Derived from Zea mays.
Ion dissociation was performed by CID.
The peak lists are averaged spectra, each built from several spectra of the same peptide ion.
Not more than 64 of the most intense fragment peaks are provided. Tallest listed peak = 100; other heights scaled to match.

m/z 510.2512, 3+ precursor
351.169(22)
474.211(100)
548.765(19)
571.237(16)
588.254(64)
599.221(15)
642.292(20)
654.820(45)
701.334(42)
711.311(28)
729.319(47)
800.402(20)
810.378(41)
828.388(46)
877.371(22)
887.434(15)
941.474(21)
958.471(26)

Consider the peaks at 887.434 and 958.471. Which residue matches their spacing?
A difference of 71.037 is observed; it matches alanine (A), residue mass 71.037.

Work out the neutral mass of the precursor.
1527.732 Da, found by subtracting 1.00728 from the m/z and multiplying the difference by 3.

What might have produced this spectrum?
GYNVHASVLNPDDK (high)

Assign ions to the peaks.
y6++ (351.17) | y4+ (474.21) | y5+ (588.25) | b6+ (642.29) | y12++ (654.82) | y6+ (701.33) | b7-H2O+ (711.31) | b7+ (729.32) | y7+ (800.40) | b8-H2O+ (810.38) | b8+ (828.39) | y8+ (887.43) | b9+ (941.47) | y9+ (958.47)

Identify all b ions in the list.
b6, b7, b8 and b9.

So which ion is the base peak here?
Ion: y4+. m/z: 474.211. Corresponds to the last 4 residues (PDDK), charge 1+.